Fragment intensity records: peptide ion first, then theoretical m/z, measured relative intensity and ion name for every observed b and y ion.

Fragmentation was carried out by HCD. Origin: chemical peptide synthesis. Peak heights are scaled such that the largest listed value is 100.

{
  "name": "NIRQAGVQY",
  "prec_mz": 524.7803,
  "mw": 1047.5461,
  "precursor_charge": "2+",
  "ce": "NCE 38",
  "mz_array": [182.0812,228.1343,256.6506,292.1692,310.1397,320.6799,384.2354,512.2939,583.3311,640.3525,739.4210,821.4265,867.4796],
  "intensity_array": [31,7,2,2,5,3,12,10,10,100,55,9,14],
  "assignment": ["y1","b2","b4++","b5++","y2","b6++","b3","b4","b5","b6","b7","y7","b8"]
}

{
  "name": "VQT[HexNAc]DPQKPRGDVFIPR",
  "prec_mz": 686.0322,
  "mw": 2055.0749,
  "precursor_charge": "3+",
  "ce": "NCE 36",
  "mz_array": [175.1190,228.1343,272.1717,528.8011,592.8486,631.3926,705.4042,762.9177,803.4410],
  "intensity_array": [3,4,4,3,2,11,100,3,1],
  "assignment": ["y1","b2","y2","y9++","y10++","y5","y12++","y13++","y7"]
}

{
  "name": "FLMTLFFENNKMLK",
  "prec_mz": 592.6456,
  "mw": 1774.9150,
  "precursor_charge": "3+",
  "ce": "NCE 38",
  "mz_array": [147.1128,260.1969,261.1598,391.2374,493.2479,512.2682,519.3323,585.8024,633.3752,642.3445,692.8683,747.4182,876.4608,1023.5292,1170.5975,1283.6816,1384.7294],
  "intensity_array": [55,31,100,25,5,24,19,37,11,12,3,42,64,93,57,11,4],
  "assignment": ["y1","y2","b2","y3","b4","y8++","y4","y9++","y5","y10++","y11++","y6","y7","y8","y9","y10","y11"]
}

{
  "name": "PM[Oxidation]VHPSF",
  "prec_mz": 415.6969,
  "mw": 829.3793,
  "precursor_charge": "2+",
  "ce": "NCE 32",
  "mz_array": [166.0863,241.1150,245.0954,253.1183,333.1574,344.1638,350.1711,481.2228,586.2984,733.3338],
  "intensity_array": [78,10,100,70,17,77,93,96,8,14],
  "assignment": ["y1","b4++","b2","y2","b6++","b3","y3","b4","y5","y6"]
}